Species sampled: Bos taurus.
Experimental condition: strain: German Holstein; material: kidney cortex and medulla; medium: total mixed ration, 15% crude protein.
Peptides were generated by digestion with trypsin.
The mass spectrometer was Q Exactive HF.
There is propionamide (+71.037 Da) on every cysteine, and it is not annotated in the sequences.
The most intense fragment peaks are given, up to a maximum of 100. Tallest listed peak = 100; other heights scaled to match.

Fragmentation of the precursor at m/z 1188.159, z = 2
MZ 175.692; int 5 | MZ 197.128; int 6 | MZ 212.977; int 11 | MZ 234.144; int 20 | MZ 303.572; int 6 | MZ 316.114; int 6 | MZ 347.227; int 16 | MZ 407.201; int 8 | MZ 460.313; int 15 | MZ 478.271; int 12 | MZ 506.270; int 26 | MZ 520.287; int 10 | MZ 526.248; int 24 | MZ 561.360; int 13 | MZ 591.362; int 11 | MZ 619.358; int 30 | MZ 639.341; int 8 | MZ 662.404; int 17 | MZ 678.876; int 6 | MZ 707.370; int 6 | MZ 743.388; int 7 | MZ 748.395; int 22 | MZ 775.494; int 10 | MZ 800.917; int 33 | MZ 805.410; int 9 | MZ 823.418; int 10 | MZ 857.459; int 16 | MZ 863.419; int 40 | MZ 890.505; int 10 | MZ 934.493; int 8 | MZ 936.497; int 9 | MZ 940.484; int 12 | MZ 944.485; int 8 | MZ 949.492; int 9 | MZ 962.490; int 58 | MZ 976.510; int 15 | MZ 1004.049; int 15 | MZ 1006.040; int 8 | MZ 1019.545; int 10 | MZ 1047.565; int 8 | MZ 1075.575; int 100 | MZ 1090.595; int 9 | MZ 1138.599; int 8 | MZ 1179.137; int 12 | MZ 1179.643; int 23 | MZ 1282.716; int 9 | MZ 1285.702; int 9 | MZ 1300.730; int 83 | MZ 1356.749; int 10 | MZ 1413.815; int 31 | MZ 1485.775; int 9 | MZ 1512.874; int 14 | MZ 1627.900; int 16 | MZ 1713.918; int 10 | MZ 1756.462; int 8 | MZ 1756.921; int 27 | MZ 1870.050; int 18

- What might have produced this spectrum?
  #1 VPTAHLEDVLPLAEDITTILSK (near certain, 99%)

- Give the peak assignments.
  197.128 → b2+
234.144 → y2+
316.114 → internal-AED
347.227 → y3+
407.201 → internal-PTAH
460.313 → y4+
506.270 → b5+
520.287 → internal-PTAHL
526.248 → internal-PLAED
561.360 → y5+
591.362 → a6+
619.358 → b6+
662.404 → y6+
678.876 → b13++
743.388 → b14++
748.395 → b7+
775.494 → y7+
800.917 → b15++
857.459 → b16++
863.419 → b8+
890.505 → y8+
934.493 → a9+
944.485 → b9-H2O+
949.492 → b18-H2O++
962.490 → b9+
1004.049 → y18++
1006.040 → b19-H2O++
1019.545 → y9+
1075.575 → b10+
1090.595 → y10+
1179.137 → p-H2O++
1179.643 → p-NH3++
1282.716 → y12-H2O+
1285.702 → b12+
1300.730 → y12+
1356.749 → b13+
1413.815 → y13+
1485.775 → b14+
1512.874 → y14+
1627.900 → y15+
1713.918 → b16+
1870.050 → y17+

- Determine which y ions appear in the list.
  y2, y3, y4, y5, y6, y7, y8, y9, y10, y12, y13, y14, y15, y17 and y18.

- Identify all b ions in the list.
  b2, b5, b6, b7, b8, b9, b10, b12, b13, b14, b15 and b16.